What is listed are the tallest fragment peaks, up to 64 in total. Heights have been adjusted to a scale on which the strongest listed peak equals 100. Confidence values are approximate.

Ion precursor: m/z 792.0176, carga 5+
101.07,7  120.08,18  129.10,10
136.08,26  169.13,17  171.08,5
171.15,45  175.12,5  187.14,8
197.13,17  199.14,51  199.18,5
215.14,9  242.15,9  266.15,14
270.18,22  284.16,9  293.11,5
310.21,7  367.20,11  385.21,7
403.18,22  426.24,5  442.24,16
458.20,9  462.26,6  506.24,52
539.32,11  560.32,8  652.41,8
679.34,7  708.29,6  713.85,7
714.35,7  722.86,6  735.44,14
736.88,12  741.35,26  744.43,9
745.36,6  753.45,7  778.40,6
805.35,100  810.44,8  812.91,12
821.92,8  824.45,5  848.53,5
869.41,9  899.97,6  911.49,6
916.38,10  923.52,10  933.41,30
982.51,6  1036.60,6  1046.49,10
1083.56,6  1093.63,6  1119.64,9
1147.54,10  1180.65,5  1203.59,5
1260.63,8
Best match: VVAPLKLDQESYETSIPVSTPAGSLLLTIQPSDPM[Oxidation]SR
ID confidence: 0.90
Modified residues: oxidation on M35; Formula: C174H287N43O59S; Precursor mass error: +0.4 ppm; Taxon: Mus musculus; Measured neutral mass: 3955.052 Da; Stretches of unproven order: P4-E10, Y12-E13, T14-T20, P21-L26, S32-D33, P34-S36
Assigned peaks: y1 175.12, y4 506.24, y6 708.29, y7 805.35, y7++ 403.18, y8 933.41, y9 1046.49, y10 1147.54, y11 1260.63, y17++ 899.97, b2 199.14, b3 270.18, b10 1093.63, b11 1180.65, b13++ 736.88, y4-CH4SO 442.24, y7-CH4SO 741.35, y8-CH4SO 869.41, y8-NH3 916.38, y8-H2O++ 458.20, y21-NH3++ 1083.56, b14-H2O++ 778.40, b15-H2O++ 821.92, a2 171.15, PV-CO internal 169.13, LT-CO internal 187.14, PV internal 197.13, LT internal 215.14, IQ internal 242.15, PVS-H2O internal 266.15, PVS internal 284.16, YE internal 293.11, IPV internal 310.21, PVST internal 385.21, IQPS internal 426.24, PAGSLL internal 539.32, immonium Q 101.07, immonium Y 136.08

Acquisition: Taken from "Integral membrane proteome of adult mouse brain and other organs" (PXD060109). Material from Mus musculus was analysed. Sample details: genotype: wild type; material: kidney; extract: integral membrane fraction (carbonate-extracted); time: adult. Proteins were proteolysed with trypsin.